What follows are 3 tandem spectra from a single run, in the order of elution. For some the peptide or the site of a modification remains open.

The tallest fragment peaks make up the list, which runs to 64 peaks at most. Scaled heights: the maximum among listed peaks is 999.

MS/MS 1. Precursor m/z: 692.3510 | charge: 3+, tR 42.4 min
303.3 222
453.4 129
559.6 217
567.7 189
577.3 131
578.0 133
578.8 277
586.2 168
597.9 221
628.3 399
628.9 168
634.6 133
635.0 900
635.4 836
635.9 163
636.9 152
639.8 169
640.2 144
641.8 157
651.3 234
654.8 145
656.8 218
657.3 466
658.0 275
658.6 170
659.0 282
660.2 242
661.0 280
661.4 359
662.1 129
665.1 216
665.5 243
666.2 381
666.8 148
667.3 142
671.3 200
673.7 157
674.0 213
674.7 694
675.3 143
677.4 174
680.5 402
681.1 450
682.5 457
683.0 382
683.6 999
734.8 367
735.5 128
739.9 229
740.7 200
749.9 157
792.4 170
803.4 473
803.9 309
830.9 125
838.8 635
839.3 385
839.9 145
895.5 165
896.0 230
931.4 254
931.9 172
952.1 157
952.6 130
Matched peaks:
y2 +KR: 303.3
y6: 792.4
y12²⁺: 734.8
y13²⁺ +H: 803.4
y14²⁺ +A: 838.8
y15²⁺ +I: 895.5
y16²⁺ +L: 952.1
y16³⁺: 635.4
y5 or y11²⁺: 661.4
Potential peptides:
- TALIAHFQNSSLMNEDKR	90%
Formula: C88H143N27O29S
Intensity explained: 19%
Stretches of unproven order: T1-A2, F7-L12, M13-D16, K17-R18

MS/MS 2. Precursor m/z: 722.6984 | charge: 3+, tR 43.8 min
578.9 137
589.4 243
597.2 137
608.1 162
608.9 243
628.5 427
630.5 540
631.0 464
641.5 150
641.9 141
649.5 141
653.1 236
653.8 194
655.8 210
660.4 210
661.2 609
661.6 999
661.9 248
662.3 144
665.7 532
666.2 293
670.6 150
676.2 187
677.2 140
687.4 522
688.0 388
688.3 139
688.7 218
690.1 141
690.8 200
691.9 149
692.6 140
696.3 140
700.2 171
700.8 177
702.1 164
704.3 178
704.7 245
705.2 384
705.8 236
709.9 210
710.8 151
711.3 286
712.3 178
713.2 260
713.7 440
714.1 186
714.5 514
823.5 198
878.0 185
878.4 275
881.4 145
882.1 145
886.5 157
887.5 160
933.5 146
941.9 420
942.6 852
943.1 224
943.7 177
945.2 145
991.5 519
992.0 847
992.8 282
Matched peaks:
y16²⁺: 878.0
y18²⁺ +GA: 941.9
y18³⁺: 628.5
y19²⁺ +V: 991.5
Potential peptides:
- AIVGANAFAHESGIHQDGMLK	55%
- none of these	45%

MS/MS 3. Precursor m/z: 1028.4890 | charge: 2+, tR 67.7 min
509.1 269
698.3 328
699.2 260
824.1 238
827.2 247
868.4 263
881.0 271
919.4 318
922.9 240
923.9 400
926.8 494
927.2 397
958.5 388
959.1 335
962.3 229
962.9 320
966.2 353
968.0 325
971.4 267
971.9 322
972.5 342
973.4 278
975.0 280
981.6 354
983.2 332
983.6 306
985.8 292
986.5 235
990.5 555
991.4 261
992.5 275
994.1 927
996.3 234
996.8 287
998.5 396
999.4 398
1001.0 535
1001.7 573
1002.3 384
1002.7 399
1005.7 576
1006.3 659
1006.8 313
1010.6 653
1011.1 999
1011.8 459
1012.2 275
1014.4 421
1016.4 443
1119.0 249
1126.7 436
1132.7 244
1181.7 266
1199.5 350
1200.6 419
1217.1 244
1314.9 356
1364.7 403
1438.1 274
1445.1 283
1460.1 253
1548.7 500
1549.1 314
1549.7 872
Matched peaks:
y6: 698.3
y8 +AV: 868.4
y9 +D: 983.2
y11 +SE: 1199.5
y12 +D: 1314.9
y14 +SF: 1548.7
y17²⁺ +GFV: 926.8
y11-H2O: 1181.7
Potential peptides:
- GFGFVSFDSEDAVDSVLHK	90%
Formula: C93H134N22O31
Intensity explained: 12%
Stretches of unproven order: G1-F2, G3-V5, S6-F7, S9-E10, A12-V13, D14-K19

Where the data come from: This sample is of Arabidopsis thaliana origin. Seedlings grown 12 days on Cu-sufficient or Cu-deficient plates; TST-AGO1 complexes purified on Strep-Tactin XT; short SDS-PAGE, in-gel trypsin digestion, C18 desalting; nanoLC C18 60 min gradient, Orbitrap Fusion positive DDA Top50 with CID ion-trap MS/MS. Conditions of this sample: strain: Col-0; material: seedlings; time: 12 days growth; extract: Strep-Tactin affinity purification of TST-AGO1 complexes. Proteolytic enzyme: trypsin. Spectra from Orbitrap Fusion, fragmentation method CID. Fragment m/z values are accurate only to about 0.5.